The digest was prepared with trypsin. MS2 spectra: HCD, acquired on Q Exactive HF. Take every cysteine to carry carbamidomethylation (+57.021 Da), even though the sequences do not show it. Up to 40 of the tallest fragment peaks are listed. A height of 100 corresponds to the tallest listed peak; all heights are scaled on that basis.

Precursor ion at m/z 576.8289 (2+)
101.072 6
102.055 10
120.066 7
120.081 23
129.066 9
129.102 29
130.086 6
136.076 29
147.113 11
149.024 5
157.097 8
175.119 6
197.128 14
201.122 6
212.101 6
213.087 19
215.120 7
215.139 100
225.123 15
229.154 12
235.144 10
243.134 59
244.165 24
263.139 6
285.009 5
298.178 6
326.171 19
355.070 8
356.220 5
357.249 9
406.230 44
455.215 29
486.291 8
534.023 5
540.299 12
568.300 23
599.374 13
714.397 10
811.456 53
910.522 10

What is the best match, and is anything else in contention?
1) EIVPDIELPK: almost certain, 99%

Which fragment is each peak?
147.113,y1 +K
244.165,y2 +P
357.249,y3 +L
486.291,y4 +E
599.374,y5 +I
714.397,y6 +D
811.456,y7 +P
406.230,y7 2+
910.522,y8 +V
243.134,b2 +EI
129.102,y1-H2O
130.086,y1-NH3
225.123,b2-H2O
102.055,a1
215.139,a2
197.128,int. VP
213.087,int. PD
326.171,int. PDI
356.220,int. IEL
455.215,int. PDIE
568.300,int. PDIEL

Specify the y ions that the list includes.
y1, y2, y3, y4, y5, y6, y7 and y8.